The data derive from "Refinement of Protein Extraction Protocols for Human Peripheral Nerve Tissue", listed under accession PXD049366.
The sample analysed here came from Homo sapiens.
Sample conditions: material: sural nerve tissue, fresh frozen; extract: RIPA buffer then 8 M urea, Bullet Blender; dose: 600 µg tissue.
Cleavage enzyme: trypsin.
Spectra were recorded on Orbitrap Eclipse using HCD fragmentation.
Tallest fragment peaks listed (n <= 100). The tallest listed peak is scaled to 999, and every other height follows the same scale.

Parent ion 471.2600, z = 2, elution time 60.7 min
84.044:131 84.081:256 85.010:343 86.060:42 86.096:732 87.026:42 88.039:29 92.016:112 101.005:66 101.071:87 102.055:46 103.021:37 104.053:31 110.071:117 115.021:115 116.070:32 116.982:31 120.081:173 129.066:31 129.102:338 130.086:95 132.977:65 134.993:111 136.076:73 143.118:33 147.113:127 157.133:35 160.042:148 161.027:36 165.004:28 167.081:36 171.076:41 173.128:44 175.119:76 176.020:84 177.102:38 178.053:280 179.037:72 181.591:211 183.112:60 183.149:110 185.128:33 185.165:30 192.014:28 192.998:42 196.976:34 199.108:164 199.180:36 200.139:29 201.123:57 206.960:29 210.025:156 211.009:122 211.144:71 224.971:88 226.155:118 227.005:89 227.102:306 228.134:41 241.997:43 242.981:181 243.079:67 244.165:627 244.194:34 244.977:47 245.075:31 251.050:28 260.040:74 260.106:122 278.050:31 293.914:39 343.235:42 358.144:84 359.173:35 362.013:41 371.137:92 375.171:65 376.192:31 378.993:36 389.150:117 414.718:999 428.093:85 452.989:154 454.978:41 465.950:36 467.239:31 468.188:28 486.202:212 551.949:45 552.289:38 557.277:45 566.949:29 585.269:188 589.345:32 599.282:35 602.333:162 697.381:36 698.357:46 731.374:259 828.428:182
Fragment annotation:
147.113,y1
244.165,y2
343.235,y3
602.333,y5
731.374,y6
828.428,y7
414.718,y7^2
211.144,b2
599.282,b5
698.357,b6
129.102,y1-H2O
130.086,y1-NH3
226.155,y2-H2O
183.149,a2
358.144,int(PEM)
359.173,int(MQV)
371.137,int(EMQ-H2O)
389.150,int(EMQ)
486.202,int(PEMQ)
585.269,int(PEMQV)
84.044,Imm-E-H2O
84.081,Imm-K-NH3
86.096,Imm-L/I
101.071,Imm-Q
102.055,Imm-E
104.053,Imm-M
Putative peptide: LPEMQVPK [99%]
Chemical formula: C42H72N10O12S
Monoisotopic mass: 940.5052 Da
Share of listed intensity explained: 49%
Bonds covered: 6 of 7
From protein: Periaxin (PRX, Q9BXM0)
Residues: 755-762
Species: Homo sapiens
Neutral mass: 940.505 Da
Order not shown by the fragments: M4-Q5